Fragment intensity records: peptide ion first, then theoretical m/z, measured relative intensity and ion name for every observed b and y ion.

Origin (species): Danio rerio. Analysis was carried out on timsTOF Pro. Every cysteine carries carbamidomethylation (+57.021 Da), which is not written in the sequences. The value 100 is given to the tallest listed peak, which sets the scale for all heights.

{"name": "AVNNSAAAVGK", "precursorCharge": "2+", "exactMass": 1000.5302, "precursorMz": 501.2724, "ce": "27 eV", "masses": [204.134, 285.156, 303.203, 374.240, 399.199, 445.277, 486.231, 516.314, 557.268, 603.346, 628.305, 699.342, 717.389, 798.410, 831.432], "heights": [45, 32, 57, 100, 21, 63, 6, 27, 10, 32, 5, 13, 38, 12, 41], "label": ["y2", "b3", "y3", "y4", "b4", "y5", "b5", "y6", "b6", "y7", "b7", "b8", "y8", "b9", "y9"]}

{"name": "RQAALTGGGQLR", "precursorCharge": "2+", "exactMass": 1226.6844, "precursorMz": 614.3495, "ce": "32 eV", "masses": [285.167, 288.203, 427.241, 530.305, 540.325, 587.326, 641.373, 688.374, 698.394, 755.416, 801.458, 812.437, 872.495, 940.496, 943.532, 1053.580, 1071.591], "heights": [100, 33, 55, 38, 23, 51, 21, 33, 64, 21, 20, 24, 91, 22, 48, 44, 33], "label": ["b2", "y2", "b4", "y5", "b5", "y6", "b6", "y7", "b7", "b8", "y8", "b9", "y9", "b10", "y10", "b11", "y11"]}

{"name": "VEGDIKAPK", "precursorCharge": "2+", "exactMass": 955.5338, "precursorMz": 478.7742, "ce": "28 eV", "masses": [229.118, 244.166, 286.140, 315.203, 401.167, 443.298, 514.251, 556.382, 642.346, 671.409, 713.383, 728.430, 810.436, 857.473], "heights": [20, 31, 23, 48, 11, 22, 14, 24, 20, 34, 13, 66, 10, 100], "label": ["b2", "y2", "b3", "y3", "b4", "y4", "b5", "y5", "b6", "y6", "b7", "y7", "b8", "y8"]}

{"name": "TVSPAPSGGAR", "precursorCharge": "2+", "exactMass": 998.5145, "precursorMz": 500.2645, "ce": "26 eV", "masses": [303.178, 447.231, 544.284, 615.321, 712.374, 799.406], "heights": [86, 42, 100, 11, 19, 45], "label": ["y3", "y5", "y6", "y7", "y8", "y9"]}

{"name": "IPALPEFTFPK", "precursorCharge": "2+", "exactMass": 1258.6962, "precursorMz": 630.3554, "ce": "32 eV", "masses": [211.144, 244.166, 282.181, 391.234, 395.265, 492.282, 621.361, 639.350, 768.393, 768.429, 865.445, 978.529, 1049.567, 1146.619], "heights": [33, 24, 100, 71, 68, 40, 72, 44, 37, 11, 39, 61, 27, 9], "label": ["b2", "y2", "b3", "y3", "b4", "y4", "b6", "y5", "y6", "b7", "y7", "y8", "y9", "y10"]}